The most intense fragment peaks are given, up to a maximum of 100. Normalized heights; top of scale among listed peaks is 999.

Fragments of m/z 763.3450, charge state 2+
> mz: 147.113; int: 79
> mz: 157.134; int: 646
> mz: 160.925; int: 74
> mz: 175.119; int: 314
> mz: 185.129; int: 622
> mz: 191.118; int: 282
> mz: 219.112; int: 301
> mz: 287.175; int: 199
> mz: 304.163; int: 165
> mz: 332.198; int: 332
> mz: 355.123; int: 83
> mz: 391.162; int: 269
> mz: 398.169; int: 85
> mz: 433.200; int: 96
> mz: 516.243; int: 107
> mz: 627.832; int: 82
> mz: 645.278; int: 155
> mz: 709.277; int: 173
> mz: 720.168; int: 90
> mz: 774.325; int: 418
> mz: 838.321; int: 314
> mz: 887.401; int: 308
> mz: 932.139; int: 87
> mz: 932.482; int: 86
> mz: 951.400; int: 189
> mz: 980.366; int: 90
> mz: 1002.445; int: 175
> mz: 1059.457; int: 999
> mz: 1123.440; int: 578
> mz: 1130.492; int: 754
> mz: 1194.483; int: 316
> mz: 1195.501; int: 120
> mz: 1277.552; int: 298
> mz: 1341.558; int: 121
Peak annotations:
a2	157.134
y1	175.119
b2	185.129
int. FA-CO	191.118
int. FA	219.112
y2	304.163
b3	332.198
int. FAGD	391.162
y3	433.200
y5-CH4SO	645.278
y5	709.277
y6-CH4SO	774.325
y6	838.321
y7-CH4SO	887.401
y7	951.400
y9-CH4SO	1059.457
y9	1123.440
y10-CH4SO	1130.492
y10	1194.483
y11-CH4SO	1277.552
y11	1341.558
Top hit: ALFAGDIEEM(+15.99)EER 0.99
Modifications: oxidation on M10; Formula: C64H100N16O25S; Mass error: -0.8 ppm; Bond coverage: 9 of 12; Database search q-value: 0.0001; Protein's organism: Homo sapiens; Neutral mass: 1524.675 Da; Residues the ladder does not order: A1-L2, G5-D6, E9-M10

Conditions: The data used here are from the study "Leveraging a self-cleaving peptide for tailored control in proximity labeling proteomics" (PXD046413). Derived from Homo sapiens. Experimental condition: material: cells; extract: streptavidin pull-down of biotinylated proteins. Proteolysis was carried out with trypsin. Acquired on Q Exactive HF. The software merged each recognised isotope cluster into one peak at charge 1.